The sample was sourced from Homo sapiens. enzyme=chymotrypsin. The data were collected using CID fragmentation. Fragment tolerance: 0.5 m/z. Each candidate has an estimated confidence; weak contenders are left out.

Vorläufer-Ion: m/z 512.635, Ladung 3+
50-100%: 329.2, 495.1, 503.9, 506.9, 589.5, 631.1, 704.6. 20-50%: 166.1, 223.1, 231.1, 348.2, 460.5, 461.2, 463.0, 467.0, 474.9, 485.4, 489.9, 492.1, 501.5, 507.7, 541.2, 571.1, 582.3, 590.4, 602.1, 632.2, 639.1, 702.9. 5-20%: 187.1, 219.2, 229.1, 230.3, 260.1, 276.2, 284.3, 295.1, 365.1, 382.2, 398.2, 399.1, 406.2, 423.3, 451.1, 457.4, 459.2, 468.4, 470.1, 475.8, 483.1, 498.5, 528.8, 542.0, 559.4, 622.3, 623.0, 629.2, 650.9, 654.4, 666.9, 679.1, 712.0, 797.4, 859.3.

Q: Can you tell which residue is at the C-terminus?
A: Leucine or isoleucine, L/I.

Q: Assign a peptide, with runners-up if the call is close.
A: KFPKAEFVEVTKL
Probability correct: 0.99
Alternatives: -

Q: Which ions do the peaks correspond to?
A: 260.1 is y2; 276.2 is b2; 460.5 is y4; 483.1 is y8^2; 501.5 is b4; 506.9 is parent-H2O^3; 589.5 is y5; 590.4 is y5 M+1; 631.1 is y11^2; 639.1 is b11^2; 702.9 is b12^2; 704.6 is y12^2